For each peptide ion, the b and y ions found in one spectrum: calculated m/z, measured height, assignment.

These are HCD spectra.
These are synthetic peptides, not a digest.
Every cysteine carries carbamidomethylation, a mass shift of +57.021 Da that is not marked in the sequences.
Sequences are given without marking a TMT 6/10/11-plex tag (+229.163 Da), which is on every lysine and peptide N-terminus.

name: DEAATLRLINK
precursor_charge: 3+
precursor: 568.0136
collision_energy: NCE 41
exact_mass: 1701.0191
mz_array: [345.197,376.276,436.798,474.240,490.319,493.340,493.777,543.863,545.277,550.319,579.382,603.403,606.861,614.901,616.314,663.883,679.422,716.487,717.362,830.446,872.588]
intensity_array: [45,47,4,42,100,8,32,4,49,6,6,57,8,28,70,11,47,45,62,15,2]
ion: ["b1","y1","y5^2+","b2","y2","y6^2+","b7^2+","y7^2+","b3","b8^2+","y8^2+","y3","b9^2+","y9^2+","b4","b10^2+","y10^2+","y4","b5","b6","y5"]

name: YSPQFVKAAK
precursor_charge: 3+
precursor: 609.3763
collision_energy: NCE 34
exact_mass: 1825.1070
mz_array: [376.276,393.234,438.308,447.313,480.266,487.842,518.350,561.376,625.405,654.889,673.932,690.408,705.377,717.448,725.927,852.445,875.608,951.514,974.676,1121.745]
intensity_array: [24,46,36,24,49,22,41,19,6,42,100,22,17,70,15,10,12,7,5,3]
ion: ["y1","b1","y4^2+","y2","b2","y5^2+","y3","y6^2+","y7^2+","b7^2+","y8^2+","b8^2+","b4","y9^2+","b9^2+","b5","y4","b6","y5","y6"]

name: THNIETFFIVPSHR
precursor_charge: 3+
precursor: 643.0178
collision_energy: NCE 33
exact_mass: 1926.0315
mz_array: [175.119,234.642,248.635,291.664,298.169,312.178,348.206,399.210,412.727,463.251,468.277,496.263,536.785,582.320,595.331,610.319,695.404,708.415,824.446,855.484,925.494,1002.552,1072.562,1103.600,1219.631,1232.642]
intensity_array: [21,6,12,91,6,3,39,6,52,61,24,100,27,27,55,18,9,61,12,48,9,21,9,21,6,12]
ion: ["y1","b2^2+","y4^2+","b3^2+","y5^2+","y2","b4^2+","y3","b5^2+","b6^2+","b2","y4","b7^2+","b3","y5","b8^2+","b4","y6","b5","y7","b6","y8","b7","y9","b8","y10"]

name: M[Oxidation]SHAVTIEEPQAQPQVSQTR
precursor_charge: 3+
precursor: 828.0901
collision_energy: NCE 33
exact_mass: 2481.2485
mz_array: [175.119,276.167,301.152,336.670,377.206,386.205,404.225,436.729,464.238,491.257,493.271,557.792,590.326,601.297,620.326,622.313,670.840,672.334,718.384,734.869,770.387,771.402,815.437,834.417,872.450,943.496,985.534,1014.533,1114.576,1142.591,1239.644,1243.619,1368.687,1497.729]
intensity_array: [5,4,21,46,2,35,5,56,2,23,10,41,16,10,27,34,5,14,5,7,6,22,100,2,9,17,6,21,7,5,36,14,4,4]
ion: ["y1","y2","b3^2+","b4^2+","b1","b5^2+","y3","b6^2+","b2","y4","b7^2+","b8^2+","y5","b3","y11^2+","b9^2+","b10^2+","b4","y6","b11^2+","b12^2+","b5","y7","b13^2+","b6","y8","b7","y9","b8","y10","y11","b9","y12","y13"]

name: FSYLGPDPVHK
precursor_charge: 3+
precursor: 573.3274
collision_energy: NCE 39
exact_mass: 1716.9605
mz_array: [257.171,306.705,355.232,376.276,377.239,412.745,461.271,464.271,489.782,513.335,546.324,612.403,627.334,709.456,740.418,797.440,824.483,921.536,978.557,1009.519,1205.640]
intensity_array: [100,11,29,67,11,2,3,23,6,97,1,16,58,28,38,46,5,2,3,48,4]
ion: ["y2^2+","y3^2+","y4^2+","y1","b1","y5^2+","y6^2+","b2","y7^2+","y2","y8^2+","y3","b3","y4","b4","b5","y5","y6","y7","b7","b9"]

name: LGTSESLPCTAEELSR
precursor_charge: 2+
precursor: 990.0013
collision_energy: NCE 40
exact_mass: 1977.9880
mz_array: [175.119,262.151,343.254,375.235,400.276,501.323,504.278,588.355,633.320,704.357,717.398,804.430,805.405,917.514,1062.488,1175.573,1262.604,1391.647,1478.679,1579.727,1604.768,1636.748]
intensity_array: [75,18,100,44,60,34,47,29,10,20,60,90,21,100,82,20,31,10,16,9,10,38]
ion: ["y1","y2","b1","y3","b2","b3","y4","b4","y5","y6","b5","b6","y7","b7","y9","y10","y11","y12","y13","y14","b13","y15"]

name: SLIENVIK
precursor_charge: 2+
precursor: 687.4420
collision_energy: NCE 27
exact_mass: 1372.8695
mz_array: [317.202,376.276,430.286,489.360,543.370,588.428,672.413,702.471,786.456,831.514,885.524,944.598,998.608,1057.682]
intensity_array: [47,100,66,76,76,21,76,61,33,84,57,39,56,21]
ion: ["b1","y1","b2","y2","b3","y3","b4","y4","b5","y5","b6","y6","b7","y7"]

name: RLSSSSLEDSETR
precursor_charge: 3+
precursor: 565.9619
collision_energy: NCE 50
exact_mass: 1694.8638
mz_array: [175.119,193.639,250.181,276.167,293.697,337.213,380.729,386.271,405.209,424.245,480.787,492.241,545.309,586.387,602.822,607.268,736.311,760.451,847.484,849.395,960.568,1204.637]
intensity_array: [100,20,6,98,4,4,8,12,6,26,9,56,10,3,15,20,17,6,16,6,3,4]
ion: ["y1","b1^2+","b2^2+","y2","b3^2+","b4^2+","b5^2+","b1","y3","b6^2+","b7^2+","y4","b8^2+","b3","b9^2+","y5","y6","b5","b6","y7","b7","b9"]

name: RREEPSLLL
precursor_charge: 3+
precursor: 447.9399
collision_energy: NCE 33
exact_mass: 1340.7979
mz_array: [132.102,245.186,271.690,336.211,400.732,478.774,492.775,549.317,605.859]
intensity_array: [23,7,3,2,12,9,48,100,39]
ion: ["y1","y2","b2^2+","b3^2+","b4^2+","y8^2+","b6^2+","b7^2+","b8^2+"]

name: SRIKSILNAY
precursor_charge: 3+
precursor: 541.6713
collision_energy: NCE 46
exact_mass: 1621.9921
mz_array: [182.081,237.155,253.118,317.202,472.326,473.303,515.842,572.384,586.387,628.926,685.948,943.645]
intensity_array: [100,16,20,11,22,21,46,59,28,32,50,8]
ion: ["y1","b2^2+","y2","b1","b4^2+","b2","b5^2+","b6^2+","b3","b7^2+","b8^2+","b4"]

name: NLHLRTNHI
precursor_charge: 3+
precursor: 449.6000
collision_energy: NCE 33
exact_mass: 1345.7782
mz_array: [132.102,269.161,297.682,344.213,377.222,432.274,457.297,482.798,539.820,594.356,608.349,640.353,753.437,1078.632]
intensity_array: [12,6,8,7,2,6,13,3,100,53,40,3,3,3]
ion: ["y1","y2","b3^2+","b1","y6^2+","b5^2+","b2","b6^2+","b7^2+","b3","b8^2+","y5","y6","b7"]

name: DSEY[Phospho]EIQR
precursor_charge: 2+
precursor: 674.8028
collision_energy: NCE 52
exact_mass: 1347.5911
mz_array: [175.119,303.178,345.197,416.262,432.229,545.304,561.272,788.334,804.301,933.344,1004.408]
intensity_array: [100,20,63,20,31,3,95,2,16,6,2]
ion: ["y1","y2","b1","y3","b2","y4","b3","y5","b4","b5","y7"]

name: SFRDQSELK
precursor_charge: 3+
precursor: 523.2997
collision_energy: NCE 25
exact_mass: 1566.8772
mz_array: [245.184,310.690,368.203,376.276,432.232,464.271,475.748,489.360,540.270,596.812,618.402,735.399,833.493,948.520]
intensity_array: [4,20,100,69,24,10,24,88,75,16,24,10,37,8]
ion: ["y2^2+","b3^2+","b4^2+","y1","b5^2+","b2","b6^2+","y2","b7^2+","b8^2+","y3","b4","y5","y6"]

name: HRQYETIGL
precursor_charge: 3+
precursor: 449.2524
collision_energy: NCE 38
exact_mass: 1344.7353
mz_array: [132.102,189.123,262.169,326.198,367.229,407.730,472.251,522.775,579.317,607.828,943.495,1044.542]
intensity_array: [73,61,6,11,5,11,100,78,9,15,9,5]
ion: ["y1","y2","b2^2+","b3^2+","b1","b4^2+","b5^2+","b6^2+","b7^2+","b8^2+","b5","b6"]